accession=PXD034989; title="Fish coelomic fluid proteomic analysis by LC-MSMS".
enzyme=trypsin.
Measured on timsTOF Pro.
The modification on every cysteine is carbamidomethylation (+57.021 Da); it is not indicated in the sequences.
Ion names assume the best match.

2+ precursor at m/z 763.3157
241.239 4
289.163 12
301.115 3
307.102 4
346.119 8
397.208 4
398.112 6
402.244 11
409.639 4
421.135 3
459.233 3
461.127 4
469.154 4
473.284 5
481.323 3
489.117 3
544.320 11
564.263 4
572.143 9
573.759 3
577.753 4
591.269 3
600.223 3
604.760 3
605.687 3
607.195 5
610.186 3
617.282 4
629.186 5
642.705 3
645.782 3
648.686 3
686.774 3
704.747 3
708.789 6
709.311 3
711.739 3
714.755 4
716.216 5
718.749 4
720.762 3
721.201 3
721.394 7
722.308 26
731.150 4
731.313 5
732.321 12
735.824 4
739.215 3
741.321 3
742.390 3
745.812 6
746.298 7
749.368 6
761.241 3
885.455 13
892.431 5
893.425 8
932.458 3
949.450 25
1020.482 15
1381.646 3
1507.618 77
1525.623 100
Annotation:
289.16,y3
346.12,b3
402.24,y4
473.28,y5
489.12,b4-NH3
544.32,y6
761.24,b8-NH3
885.46,y11-CH4SO
892.43,y10
949.45,y11
1020.48,y12
1525.62,precursor
Suggested sequence: QGCCAGGSGM[Oxidation]AALGGR (0.99)
Calculated monoisotopic mass: 1524.6232 Da
Explained intensity: 40%
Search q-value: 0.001
Precursor neutral mass: 1524.617 Da
Order taken from the database: Q1-C3, G7-M10, G14-R16